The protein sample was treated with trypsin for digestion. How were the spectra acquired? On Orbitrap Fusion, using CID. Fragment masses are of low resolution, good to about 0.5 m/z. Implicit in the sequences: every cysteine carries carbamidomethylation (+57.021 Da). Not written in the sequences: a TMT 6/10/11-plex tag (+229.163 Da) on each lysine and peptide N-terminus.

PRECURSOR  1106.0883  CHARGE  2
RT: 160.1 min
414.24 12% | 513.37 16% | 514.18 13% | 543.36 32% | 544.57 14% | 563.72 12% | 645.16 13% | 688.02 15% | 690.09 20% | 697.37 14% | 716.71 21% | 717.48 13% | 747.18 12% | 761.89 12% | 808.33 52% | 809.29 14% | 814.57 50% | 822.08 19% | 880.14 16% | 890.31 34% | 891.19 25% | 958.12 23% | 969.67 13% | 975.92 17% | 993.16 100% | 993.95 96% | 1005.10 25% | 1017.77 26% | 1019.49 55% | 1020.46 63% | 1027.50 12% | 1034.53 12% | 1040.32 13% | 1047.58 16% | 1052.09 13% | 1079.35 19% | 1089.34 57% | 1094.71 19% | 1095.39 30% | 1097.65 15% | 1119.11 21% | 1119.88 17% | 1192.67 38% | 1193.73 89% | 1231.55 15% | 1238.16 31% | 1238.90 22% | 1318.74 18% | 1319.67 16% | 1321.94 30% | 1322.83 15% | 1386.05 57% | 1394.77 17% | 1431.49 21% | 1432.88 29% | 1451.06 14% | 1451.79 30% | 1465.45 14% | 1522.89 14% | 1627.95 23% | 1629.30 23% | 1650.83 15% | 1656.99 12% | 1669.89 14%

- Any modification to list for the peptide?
  The answer is no.

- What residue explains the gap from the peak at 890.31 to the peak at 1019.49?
  Observed difference: 129.18. Matching residue: glutamate (E). Residue mass: 129.04.

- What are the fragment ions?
  1095.39: y10, 1192.67: y11 +P, 1321.94: y12 +E, 414.24: b2 +AL, 543.36: b3 +E, 890.31: b6 +FAE, 1019.49: b7 +E, 1650.83: y15-H2O, 891.19: b6 M+1, 1322.83: y12 M+1

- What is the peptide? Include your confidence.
  ALEFAEEPNYAALAGLFR (confidence 0.99)

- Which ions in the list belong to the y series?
  y10, y11 and y12.